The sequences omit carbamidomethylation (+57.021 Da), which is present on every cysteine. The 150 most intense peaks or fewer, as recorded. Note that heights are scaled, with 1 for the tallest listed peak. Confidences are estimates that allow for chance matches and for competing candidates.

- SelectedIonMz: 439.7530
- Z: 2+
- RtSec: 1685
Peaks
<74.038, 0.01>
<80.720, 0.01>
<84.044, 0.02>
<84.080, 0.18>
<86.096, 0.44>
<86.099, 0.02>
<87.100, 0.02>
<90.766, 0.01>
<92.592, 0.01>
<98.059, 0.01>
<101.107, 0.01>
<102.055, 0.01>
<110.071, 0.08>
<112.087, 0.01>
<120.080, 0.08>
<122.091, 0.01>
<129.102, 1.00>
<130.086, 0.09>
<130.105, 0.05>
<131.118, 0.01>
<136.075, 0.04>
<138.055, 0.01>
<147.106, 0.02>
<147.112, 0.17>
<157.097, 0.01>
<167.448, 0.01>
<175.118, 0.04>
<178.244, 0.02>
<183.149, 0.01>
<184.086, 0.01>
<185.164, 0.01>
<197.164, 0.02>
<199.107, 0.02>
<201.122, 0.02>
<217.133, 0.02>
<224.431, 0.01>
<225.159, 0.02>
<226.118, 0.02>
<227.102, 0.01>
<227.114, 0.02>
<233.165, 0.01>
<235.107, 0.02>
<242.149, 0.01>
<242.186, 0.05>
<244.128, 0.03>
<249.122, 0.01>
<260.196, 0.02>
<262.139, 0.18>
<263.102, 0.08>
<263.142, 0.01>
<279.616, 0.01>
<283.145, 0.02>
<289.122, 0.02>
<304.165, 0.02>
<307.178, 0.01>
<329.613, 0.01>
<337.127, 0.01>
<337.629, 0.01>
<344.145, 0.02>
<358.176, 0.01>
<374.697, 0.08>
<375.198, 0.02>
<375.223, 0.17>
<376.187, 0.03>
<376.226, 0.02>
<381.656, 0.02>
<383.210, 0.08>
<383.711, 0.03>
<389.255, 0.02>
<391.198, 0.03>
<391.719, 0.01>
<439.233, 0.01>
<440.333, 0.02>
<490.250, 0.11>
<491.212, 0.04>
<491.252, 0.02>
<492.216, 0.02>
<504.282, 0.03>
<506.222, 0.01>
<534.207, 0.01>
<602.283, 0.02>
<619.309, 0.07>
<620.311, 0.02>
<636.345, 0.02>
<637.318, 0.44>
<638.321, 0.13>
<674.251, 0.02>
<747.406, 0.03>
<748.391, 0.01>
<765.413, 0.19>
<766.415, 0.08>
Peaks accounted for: y1+ +K = 147.112, y2+ +D = 262.139, y3+ +L = 375.223, y4+ +D = 490.250, y5+ +F = 637.318, y6+ +K = 765.413, y6++ = 383.210, b2+ +IK = 242.186, b3+ +F = 389.255, b4+ +D = 504.282, y1-H2O+ = 129.102, y1-NH3+ = 130.086, y2-H2O+ = 244.128, y5-H2O+ = 619.309, y6-H2O+ = 747.406, y6-NH3+ = 748.391, y6-NH3++ = 374.697, b2-NH3+ = 225.159, internal-FD-CO = 235.107, internal-FD = 263.102, internal-DLD = 344.145, internal-FDL = 376.187, internal-KFD = 391.198, internal-FDLD = 491.212, imm(K-NH3) = 84.080, imm(L/I) = 86.096, imm(K) = 101.107, imm(F) = 120.080, imm(L/I) iso1 = 87.100, y1-H2O+ iso1 = 130.105, y2+ iso1 = 263.142, y6-NH3++ iso1 = 375.198, y3+ iso1 = 376.226, y6++ iso1 = 383.711, y4+ iso1 = 491.252, internal-FDLD iso1 = 492.216, y5-H2O+ iso1 = 620.311, y5+ iso1 = 638.321, y6+ iso1 = 766.415
Match: IKFDLDK
Certainty: 0.99
Formula: C41H67N9O12
Theoretical neutral mass: 877.4909 Da
Precursor error: +0.6 ppm
Intensity explained: 83%
Bonds covered: 6 of 6
Stretches of unproven order: none

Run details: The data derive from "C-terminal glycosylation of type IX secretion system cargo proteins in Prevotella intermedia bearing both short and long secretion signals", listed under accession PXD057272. The material is from Prevotella intermedia ATCC 25611 = DSM 20706. Sample details: strain: ATCC 25611; medium: brain-heart infusion and tryptic soy broth with hemin, vitamin K and cysteine; time: 24 h growth. Enzymatic digestion was performed using trypsin. Instrument of acquisition: Orbitrap Fusion Lumos.